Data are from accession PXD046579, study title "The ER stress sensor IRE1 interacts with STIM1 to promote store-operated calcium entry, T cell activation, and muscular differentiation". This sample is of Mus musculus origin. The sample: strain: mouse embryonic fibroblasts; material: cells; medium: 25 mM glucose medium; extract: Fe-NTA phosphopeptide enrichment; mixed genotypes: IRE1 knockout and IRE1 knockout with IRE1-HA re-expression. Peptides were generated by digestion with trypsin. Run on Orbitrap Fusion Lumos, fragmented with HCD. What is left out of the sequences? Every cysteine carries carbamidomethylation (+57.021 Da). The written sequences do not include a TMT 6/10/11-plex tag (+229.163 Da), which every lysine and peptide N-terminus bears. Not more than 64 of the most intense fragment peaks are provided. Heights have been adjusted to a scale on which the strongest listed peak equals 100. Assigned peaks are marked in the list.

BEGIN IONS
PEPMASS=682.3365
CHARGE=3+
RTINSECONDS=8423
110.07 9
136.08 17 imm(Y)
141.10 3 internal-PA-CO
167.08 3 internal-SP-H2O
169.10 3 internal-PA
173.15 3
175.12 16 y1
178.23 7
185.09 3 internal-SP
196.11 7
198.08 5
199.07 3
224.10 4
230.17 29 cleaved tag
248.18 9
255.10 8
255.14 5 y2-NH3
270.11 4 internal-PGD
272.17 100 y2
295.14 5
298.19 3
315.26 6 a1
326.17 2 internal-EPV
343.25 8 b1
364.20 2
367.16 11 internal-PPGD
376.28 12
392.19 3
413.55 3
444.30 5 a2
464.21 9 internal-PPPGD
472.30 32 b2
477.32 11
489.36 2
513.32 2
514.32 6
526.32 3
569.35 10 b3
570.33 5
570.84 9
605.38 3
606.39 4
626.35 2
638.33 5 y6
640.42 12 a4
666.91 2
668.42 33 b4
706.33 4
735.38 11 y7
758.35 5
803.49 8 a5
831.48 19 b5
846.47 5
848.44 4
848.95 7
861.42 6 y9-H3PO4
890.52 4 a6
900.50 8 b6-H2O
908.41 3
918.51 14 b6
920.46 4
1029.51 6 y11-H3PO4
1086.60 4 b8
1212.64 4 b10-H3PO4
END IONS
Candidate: LEPVYSPAGS[+79.9663]PPPGDPR - 0.99
Elemental formula: C86[13C]4H139N21[15N]O30P; Calculated mass: 2043.9870 Da; Precursor error: +0.3 ppm; Intensity explained: 71%; From protein: Ribosomal protein S6 kinase alpha-4 (Rps6ka4, Q9Z2B9); Position in protein: 338-354; Species: Mus musculus; Precursor neutral mass: 2043.988 Da; Residues the ladder does not order: P7-A8, G9-S10, P12-D15